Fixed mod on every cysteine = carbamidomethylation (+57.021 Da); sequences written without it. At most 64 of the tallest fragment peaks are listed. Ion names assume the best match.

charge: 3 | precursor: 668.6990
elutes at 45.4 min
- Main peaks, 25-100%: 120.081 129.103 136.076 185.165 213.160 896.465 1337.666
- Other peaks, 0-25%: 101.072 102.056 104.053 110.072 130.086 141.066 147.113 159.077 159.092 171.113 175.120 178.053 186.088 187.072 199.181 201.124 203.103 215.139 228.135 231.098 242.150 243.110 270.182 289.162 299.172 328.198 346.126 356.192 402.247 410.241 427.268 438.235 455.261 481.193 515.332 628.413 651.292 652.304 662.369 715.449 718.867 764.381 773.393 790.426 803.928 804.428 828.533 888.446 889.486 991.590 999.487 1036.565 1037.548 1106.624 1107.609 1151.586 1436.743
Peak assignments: y1 +K 147.113, y5 662.369, y6 +Q 790.426, y7 +V 889.486, y8 +F 1036.565, y9 +D 1151.586, y10 +W 1337.666, y11 +V 1436.743, y11^2 718.867, y13^2 +GL 803.928, y15^2 +GQ 896.465, b2 +VI 213.160, b3 +G 270.182, b5 +QG 455.261, y1-H2O 129.103, y1-NH3 130.086, y6-NH3 773.393, b5-NH3 438.235, a2 185.165, a5 427.268, int(IG) 171.113, int(GQ) 186.088, int(VQ) 228.135, int(GQG) 243.110, int(IGQ) 299.172, int(IGQG) 356.192, immonium Q 101.072, immonium F 120.081, immonium W 159.092, y13^2+i 804.428
Top candidate: VIGQGLVWDFVQSNWKK
Conf.: very strong, 99%
Chemical formula: C95H142N24O24
Precursor error: +6.1 ppm
Bonds covered: 12 of 16
Protein: Aminopeptidase N (ANPEP, P15144)
Position in protein: 870-886
Precursor neutral mass: 2003.075 Da

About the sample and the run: Sample source (organism): Homo sapiens. Sample details: strain: HUVEC; material: endothelial cell lysate immunoprecipitate; treatment: VEGF; time: 60 min; method: nanoLC-MS/MS Q Exactive, label-free DDA. The peptide ions were fragmented by HCD.